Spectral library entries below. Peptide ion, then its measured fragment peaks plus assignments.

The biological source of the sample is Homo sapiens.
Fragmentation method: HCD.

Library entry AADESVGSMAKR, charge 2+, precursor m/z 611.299
111.254 20
115.087 78 a2
120.081 80
129.103 92
129.427 22
130.087 68
136.075 43
136.254 25
141.066 44
143.082 157 b2
143.118 35
147.112 27
157.133 374
159.113 41
161.684 28
169.133 42
175.119 335 y1
183.207 28
185.056 38
185.129 328
205.097 33
211.144 39
212.107 29
217.082 48 ES internal
240.135 44
245.077 218 DE internal
247.064 33
254.049 42
256.165 36
258.108 250 b3
284.010 84
313.025 48
314.099 153 DES-H2O internal
325.036 40
332.109 75 DES internal
356.071 58
374.253 72 y3
505.295 67 y4
585.179 64
592.326 96 y5
649.347 999 y6
651.341 75
656.220 189
659.874 56
748.412 404 y7
750.405 58
769.308 72
818.431 71 y8-NH3
835.452 579 y8
856.333 182
964.488 72 y9
1041.424 73
1079.514 91 y10
Conf.: very high

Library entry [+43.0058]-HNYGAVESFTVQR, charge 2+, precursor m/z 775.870
110.072 999 H immonium
120.080 87 F immonium
127.050 83
129.102 148
130.086 69
136.050 25
136.076 127 Y immonium
145.060 59
147.112 74
153.066 21
153.077 467 a1
155.093 31
164.045 21
173.055 26
173.092 54
173.128 86 TV-CO internal
175.119 266 y1
181.072 999 b1
198.087 219
199.180 25
201.123 58 TV internal
207.087 111
216.098 85
216.134 23
224.113 68
226.119 23
228.134 23 VQ internal
234.144 83
235.083 125
242.113 76
244.164 23
250.119 61 NY-CO internal
252.109 475
275.136 63
277.104 56 b2-H2O
278.088 237 b2-NH3
278.114 42 NY internal
285.119 391
286.151 96 y2-NH3
292.128 20 YGA internal
295.115 351 b2
303.130 136
303.177 61 y2
335.135 22 NYG internal
396.130 200
397.167 123
398.152 32
398.204 68
402.248 45 y3
406.172 22 NYGA internal
413.157 209
413.206 21
414.150 28
415.172 71
420.225 80
441.152 140 b3-NH3
442.149 22
453.151 21
458.183 51
481.146 163
498.171 221 b4-NH3
503.293 65 y4
515.197 27 b4
543.231 65
552.182 101
555.217 23
569.207 125 b5-NH3
583.290 32
586.234 21 b5
650.363 69 y5
668.282 23 b6-NH3
690.289 52
713.389 27
718.276 36
720.346 57
737.395 346 y6
745.852 25
746.354 66
754.362 68
848.421 26 y7-H2O
864.400 93
866.435 404 y7
886.349 21
965.505 310 y8
975.492 23
979.424 27
1036.539 258 y9
1075.542 27
1080.467 33
1093.562 709 y10
1103.555 57
1119.493 27
1137.490 181
1256.627 390 y11
1336.609 51
1337.619 61
1353.642 75 y12-NH3
1370.667 431 y12
1381.651 64
1411.662 20
Conf.: very high

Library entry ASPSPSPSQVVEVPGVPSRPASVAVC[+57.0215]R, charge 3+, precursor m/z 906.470
128.071 37
129.102 128
143.118 41
147.113 47
157.097 114
175.120 79 y1
185.092 321
228.135 147 a3
238.119 37 b3-H2O
242.149 26
244.093 46
270.145 36
272.172 178
283.177 94
298.141 27
325.151 102 b4-H2O
343.162 108 b4
351.166 33
369.177 136 SPSP internal
432.154 31
456.190 31
492.257 27
510.241 28
576.271 26
586.240 29
596.304 34 PSPSQV internal
600.320 72 y11^2
602.261 36
604.289 39
604.788 88
627.775 174
657.306 43
683.342 26
708.319 71
725.388 33
726.891 247 y14^2
727.394 273 y14^2+i
731.061 165
736.884 30
760.072 44
760.944 31
776.422 70 y15^2
781.331 43
783.341 29
786.417 38
792.424 560
821.433 44 y24^3
821.770 73 y24^3+i
840.946 97 y16^2
841.447 117 y16^2+i
847.778 47
848.114 116
853.785 999 y25^3
873.423 29
882.800 64 y26^3
883.471 60
887.406 25
890.479 252 y17^2
897.356 73
898.354 153
900.463 40 precursor-H2O^3
900.802 111 precursor-NH3^3
903.177 26
937.941 30
940.013 87 y18^2
940.516 113 y18^2+i
952.096 36
997.427 94
999.126 30
1000.118 37
1004.038 40 y19^2
1004.539 86 y19^2+i
1048.051 33
1069.817 76
1075.484 29
1081.883 25
1096.088 363 y21^2
1112.502 38
1116.829 26
1118.171 29
1118.510 72
1139.601 40 y22^2
1140.097 102 y22^2+i
1163.559 31
1188.132 528 y23^2
1188.521 29
1205.550 97
1206.570 285
1207.566 393
1208.570 503
1210.550 26
1231.642 109 y24^2
1280.171 33 y25^2
1287.608 35
1337.608 94
1451.644 115
1539.352 28
2288.617 25
2538.271 26
2667.276 30
Conf.: very high

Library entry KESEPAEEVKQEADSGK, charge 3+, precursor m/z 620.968
129.094 57
129.103 999 y1-H2O
130.087 66 y1-NH3
141.103 50 PA-CO internal
147.113 72 y1
164.921 45
169.098 56 PA internal
204.135 74 y2
213.124 37
222.125 60
238.614 44
240.135 99 b2-H2O
241.118 78 b2-NH3
247.943 40
249.898 41
291.167 592 y3
298.140 88 EPA internal
312.117 47
341.182 56
359.157 57 y7-NH3^2
382.512 55
406.196 75 y4
427.184 104 EPAE internal
461.625 44
474.220 55 b4
477.229 114 y5
488.251 103
489.429 53
507.113 52
526.252 187 PAEEV internal
606.274 112 y6
624.188 54
642.322 65
694.341 369 y13^2
694.845 436 y13^2+i
716.328 190 y7-H2O
717.308 289 y7-NH3
734.334 318 y7
802.384 79 y15^2
857.884 62 b16^2
862.428 302 y8
866.891 69 y16^2
867.412 73
900.391 82 b8
961.509 199 y9
1091.523 68
1097.493 81
Conf.: very high